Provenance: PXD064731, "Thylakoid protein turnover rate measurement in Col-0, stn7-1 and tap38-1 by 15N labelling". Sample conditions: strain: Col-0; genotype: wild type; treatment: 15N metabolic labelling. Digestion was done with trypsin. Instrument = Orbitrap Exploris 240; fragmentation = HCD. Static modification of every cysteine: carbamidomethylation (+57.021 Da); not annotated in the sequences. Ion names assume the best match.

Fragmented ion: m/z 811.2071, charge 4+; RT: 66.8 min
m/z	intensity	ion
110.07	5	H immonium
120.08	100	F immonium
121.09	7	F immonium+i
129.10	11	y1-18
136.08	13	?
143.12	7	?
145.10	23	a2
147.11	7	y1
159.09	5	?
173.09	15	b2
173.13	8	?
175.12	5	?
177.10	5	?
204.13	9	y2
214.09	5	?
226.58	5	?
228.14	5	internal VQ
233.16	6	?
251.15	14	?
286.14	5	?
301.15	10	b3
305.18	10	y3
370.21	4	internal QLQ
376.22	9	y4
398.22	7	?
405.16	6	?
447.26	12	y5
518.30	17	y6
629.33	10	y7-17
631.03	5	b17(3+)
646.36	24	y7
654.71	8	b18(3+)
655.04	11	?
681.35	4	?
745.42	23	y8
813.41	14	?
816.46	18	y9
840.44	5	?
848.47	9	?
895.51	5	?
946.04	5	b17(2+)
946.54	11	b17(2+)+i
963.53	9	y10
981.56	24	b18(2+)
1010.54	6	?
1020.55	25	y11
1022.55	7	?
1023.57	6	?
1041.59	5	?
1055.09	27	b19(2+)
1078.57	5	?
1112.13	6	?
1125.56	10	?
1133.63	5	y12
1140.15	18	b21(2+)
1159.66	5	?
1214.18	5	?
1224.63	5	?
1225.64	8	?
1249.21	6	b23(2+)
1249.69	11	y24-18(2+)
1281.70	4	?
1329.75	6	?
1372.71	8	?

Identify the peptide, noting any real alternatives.
TAQLQLAEIKHARLAM(+15.99)VAFLGFAVQAAATGK
Est. probability: 0.99
Other candidates: none in contention

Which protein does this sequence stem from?
Chlorophyll a-b binding protein CP29.1, chloroplastic (LHCB4.1, Q07473), residues 235 to 265 (shared; other genes: 1).

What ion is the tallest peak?
The annotation at m/z 120.08 is F immonium, which stands for the immonium ion of phenylalanine.

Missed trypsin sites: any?
2 missed, following K10 and R13.

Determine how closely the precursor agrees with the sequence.
The calculated value is m/z 811.2024, and the resulting error is +5.8 ppm.